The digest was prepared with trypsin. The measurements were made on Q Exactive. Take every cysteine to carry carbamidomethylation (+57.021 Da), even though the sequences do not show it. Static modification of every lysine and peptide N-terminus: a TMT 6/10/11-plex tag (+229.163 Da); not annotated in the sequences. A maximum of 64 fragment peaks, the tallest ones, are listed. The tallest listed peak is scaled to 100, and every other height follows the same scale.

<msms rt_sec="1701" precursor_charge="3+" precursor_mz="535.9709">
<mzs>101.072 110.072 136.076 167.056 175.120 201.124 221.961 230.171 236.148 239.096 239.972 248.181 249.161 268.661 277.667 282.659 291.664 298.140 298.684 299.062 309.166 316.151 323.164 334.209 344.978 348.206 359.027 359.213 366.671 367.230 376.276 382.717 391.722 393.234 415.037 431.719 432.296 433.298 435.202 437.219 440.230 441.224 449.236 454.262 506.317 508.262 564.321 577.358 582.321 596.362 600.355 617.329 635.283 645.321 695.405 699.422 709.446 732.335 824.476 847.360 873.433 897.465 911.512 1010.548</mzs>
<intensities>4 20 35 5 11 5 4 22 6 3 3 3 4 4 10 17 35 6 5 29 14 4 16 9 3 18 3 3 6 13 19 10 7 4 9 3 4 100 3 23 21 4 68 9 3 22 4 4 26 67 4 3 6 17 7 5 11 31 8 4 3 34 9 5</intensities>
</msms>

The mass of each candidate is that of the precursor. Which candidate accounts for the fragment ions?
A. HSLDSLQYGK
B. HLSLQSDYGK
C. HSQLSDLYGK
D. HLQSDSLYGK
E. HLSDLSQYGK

C fits best.

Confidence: 99%
Ions assigned:
101.07 → imm Q
110.07 → imm H
136.08 → imm Y
201.12 → int LS
230.17 → whole tag
282.66 → b3-H2O(2+)
291.66 → b3(2+)
298.14 → int LSD-H2O
298.68 → y3(2+)
316.15 → int LSD
348.21 → b4(2+)
367.23 → b1
376.28 → y1
382.72 → b5-H2O(2+)
391.72 → b5(2+)
433.30 → y2
440.23 → b6-H2O(2+)
449.24 → b6(2+)
454.26 → b2
582.32 → b3
596.36 → y3
695.41 → b4
709.45 → y4
824.48 → y5
897.47 → b6
911.51 → y6
1010.55 → b7
Apparently also in the isolation window: YDHLDPAEMER (3+), giving y1 175.12, y3 435.20, b2 508.26, y5 635.28, b3 645.32, y6 732.34, y7 847.36, b5 873.43